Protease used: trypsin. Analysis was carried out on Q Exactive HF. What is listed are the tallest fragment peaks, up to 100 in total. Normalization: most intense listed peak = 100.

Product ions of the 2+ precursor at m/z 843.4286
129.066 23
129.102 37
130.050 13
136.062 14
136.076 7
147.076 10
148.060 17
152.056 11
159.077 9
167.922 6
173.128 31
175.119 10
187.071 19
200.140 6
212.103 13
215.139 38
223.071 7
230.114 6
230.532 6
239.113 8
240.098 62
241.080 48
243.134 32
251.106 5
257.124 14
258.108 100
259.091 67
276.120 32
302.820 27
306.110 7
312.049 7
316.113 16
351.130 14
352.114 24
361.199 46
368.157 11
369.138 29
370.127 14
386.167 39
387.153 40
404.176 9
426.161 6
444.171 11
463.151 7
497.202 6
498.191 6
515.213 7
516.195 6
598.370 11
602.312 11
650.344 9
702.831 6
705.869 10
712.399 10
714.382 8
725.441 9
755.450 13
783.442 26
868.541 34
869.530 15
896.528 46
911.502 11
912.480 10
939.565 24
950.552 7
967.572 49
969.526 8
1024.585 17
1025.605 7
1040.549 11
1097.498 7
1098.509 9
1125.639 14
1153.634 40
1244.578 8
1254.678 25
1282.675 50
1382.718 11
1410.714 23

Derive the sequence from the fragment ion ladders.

The precursor, m/z 843.4286 with charge state 2+, has neutral mass 1684.843 Da.

With water plus a proton (19.018) as the starting point, the y ladder from the C-terminus reads:
y1 148.060: +129.042 = E
y2 276.120: +128.060 = Q
y3 404.176: +128.056 = Q
y(n) 1244.578: +840.402 = a stretch of undetermined residues
MH+ minus the last y ion: 441.27 = a stretch of undetermined residues

The b ladder begins at 1.007 (a proton) and is read from the N-terminus:
b2 243.134: +242.127 = maybe E + L/I, or K + N; order not shown
b(n) 598.370: +355.236 = a stretch of undetermined residues
b(n) 712.399: +114.029 = N
b(n) 783.442: +71.043 = A
b(n) 896.528: +113.086 = L/I
b(n) 967.572: +71.044 = A
b(n) 1024.585: +57.013 = G
b(n) 1153.634: +129.049 = E
b(n) 1282.675: +129.041 = E
b(n) 1410.714: +128.039 = Q
The whole peptide (MH+ - H2O) lies 257.13 above the last b ion, matching maybe A + W, or E + K; order not shown

The complement of y 1244.578 lies 199.15 from b 243.134: maybe A + K; order not shown
The complement of y 1244.578 lies 156.09 from b 598.370: R

These steps get as far as [242.127 Da][199.15 Da]RNALAGEEQQE, leaving the gaps open. Each L may be isoleucine.

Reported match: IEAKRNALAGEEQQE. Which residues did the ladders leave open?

242.127 = IE (calculated 242.127)
199.15 = AK (calculated 199.132)
Calculated mass 1684.838 Da; observed 1684.843 Da.

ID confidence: firm
Fragment matches: 148.060 is y1, 276.120 is y2, 404.176 is y3, 1244.578 is y11, 243.134 is b2, 598.370 is b5, 712.399 is b6, 783.442 is b7, 896.528 is b8, 967.572 is b9, 1024.585 is b10, 1153.634 is b11, 1282.675 is b12, 1410.714 is b13, 705.869 is b13 2+, 130.050 is y1-H2O, 258.108 is y2-H2O, 259.091 is y2-NH3, 386.167 is y3-H2O, 387.153 is y3-NH3, 515.213 is y4-H2O, 516.195 is y4-NH3, 950.552 is b9-NH3, 215.139 is a2, 755.450 is a7, 868.541 is a8, 939.565 is a9, 1125.639 is a11, 1254.678 is a12, 129.066 is AG internal, 159.077 is GE-CO internal, 187.071 is GE internal, 200.140 is AK internal, 257.124 is QQ internal, 316.113 is GEE internal, 444.171 is GEEQ internal